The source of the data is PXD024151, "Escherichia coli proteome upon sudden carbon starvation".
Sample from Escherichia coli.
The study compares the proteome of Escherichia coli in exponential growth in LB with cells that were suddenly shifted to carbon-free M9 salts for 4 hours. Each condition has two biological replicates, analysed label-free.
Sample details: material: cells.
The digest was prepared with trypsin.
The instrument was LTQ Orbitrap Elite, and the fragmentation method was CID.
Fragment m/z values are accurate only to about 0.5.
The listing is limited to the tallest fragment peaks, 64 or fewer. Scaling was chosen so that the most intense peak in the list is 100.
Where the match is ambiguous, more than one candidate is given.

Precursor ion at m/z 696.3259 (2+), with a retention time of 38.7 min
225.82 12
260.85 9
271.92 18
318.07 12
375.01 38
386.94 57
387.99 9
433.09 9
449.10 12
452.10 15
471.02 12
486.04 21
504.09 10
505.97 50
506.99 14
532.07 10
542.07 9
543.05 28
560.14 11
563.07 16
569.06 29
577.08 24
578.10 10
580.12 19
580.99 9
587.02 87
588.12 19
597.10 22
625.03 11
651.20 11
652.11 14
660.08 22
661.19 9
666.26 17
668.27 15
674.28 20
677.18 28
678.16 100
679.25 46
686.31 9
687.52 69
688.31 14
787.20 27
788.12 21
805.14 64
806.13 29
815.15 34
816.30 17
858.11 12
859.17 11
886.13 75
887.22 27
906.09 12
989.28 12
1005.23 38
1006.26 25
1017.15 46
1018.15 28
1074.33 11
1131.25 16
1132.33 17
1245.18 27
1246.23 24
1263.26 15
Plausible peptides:
* RDDVTPMAMGGNK - 99%
Mods: none | Calculated monoisotopic mass: 1390.6333 Da | Matched intensity: 60% | Stretches of unproven order: R1-D2, P6-M7
Matched peaks: [(260.85, "y(2)"), (271.92, "b(2)"), (318.07, "y(3)"), (375.01, "y(4)"), (386.94, "b(3)"), (387.99, "b(3) isotope"), (486.04, "b(4)"), (505.97, "y(5)"), (506.99, "y(5) isotope"), (569.06, "b(5)-H2O"), (577.08, "y(6)"), (578.10, "y(6) isotope"), (587.02, "b(5)"), (588.12, "b(5) isotope"), (687.52, "parent-H2O^2"), (805.14, "y(8)"), (806.13, "y(8) isotope"), (815.15, "b(7)"), (816.30, "b(7) isotope"), (886.13, "b(8)"), (887.22, "b(8) isotope"), (906.09, "y(9)"), (1005.23, "y(10)"), (1006.26, "y(10) isotope"), (1017.15, "b(9)"), (1018.15, "b(9) isotope"), (1074.33, "b(10)"), (1131.25, "b(11)"), (1245.18, "b(12)"), (1246.23, "b(12) isotope")]